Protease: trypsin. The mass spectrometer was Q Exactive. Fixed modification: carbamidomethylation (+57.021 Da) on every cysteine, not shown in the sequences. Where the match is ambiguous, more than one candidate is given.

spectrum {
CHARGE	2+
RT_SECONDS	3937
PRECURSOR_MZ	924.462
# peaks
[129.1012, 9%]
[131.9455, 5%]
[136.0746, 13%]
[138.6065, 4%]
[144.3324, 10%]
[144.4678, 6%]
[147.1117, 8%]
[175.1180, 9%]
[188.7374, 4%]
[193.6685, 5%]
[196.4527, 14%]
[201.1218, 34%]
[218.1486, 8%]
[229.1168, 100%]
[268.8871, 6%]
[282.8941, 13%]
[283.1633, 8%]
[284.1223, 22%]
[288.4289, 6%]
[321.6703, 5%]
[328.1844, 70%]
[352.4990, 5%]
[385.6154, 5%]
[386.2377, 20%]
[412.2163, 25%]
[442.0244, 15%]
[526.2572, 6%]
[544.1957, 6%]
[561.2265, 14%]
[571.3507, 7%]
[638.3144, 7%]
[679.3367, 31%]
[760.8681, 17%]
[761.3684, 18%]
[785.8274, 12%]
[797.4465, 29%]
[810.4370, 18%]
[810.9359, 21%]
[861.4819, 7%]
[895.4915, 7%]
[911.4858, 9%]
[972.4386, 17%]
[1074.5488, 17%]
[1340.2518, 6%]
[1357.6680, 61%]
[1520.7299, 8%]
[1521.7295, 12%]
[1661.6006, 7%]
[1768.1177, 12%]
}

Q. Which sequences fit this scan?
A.
- DLVYPADYNPEGKPAAK: confident, 99%

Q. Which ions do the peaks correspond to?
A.
| m/z | ion |
|---|---|
| 129.1012 | y1-H2O |
| 136.0746 | imm Y |
| 147.1117 | y1 |
| 201.1218 | a2 |
| 218.1486 | y2 |
| 229.1168 | b2 |
| 284.1223 | internal PAD |
| 328.1844 | b3 |
| 386.2377 | y4 |
| 412.2163 | internal PEGK |
| 561.2265 | internal PADYN |
| 571.3507 | y6 |
| 679.3367 | y13++ |
| 760.8681 | y14++ |
| 761.3684 | y14++ 13C |
| 797.4465 | y8 |
| 911.4858 | y9 |
| 1074.5488 | y10 |
| 1357.6680 | y13 |
| 1520.7299 | y14 |
| 1521.7295 | y14 13C |

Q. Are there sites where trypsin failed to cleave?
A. No.

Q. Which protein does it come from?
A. DNA helicase (XRCC6, A0A671TZ73), residues 549 to 565.

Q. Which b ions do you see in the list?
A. b2 and b3.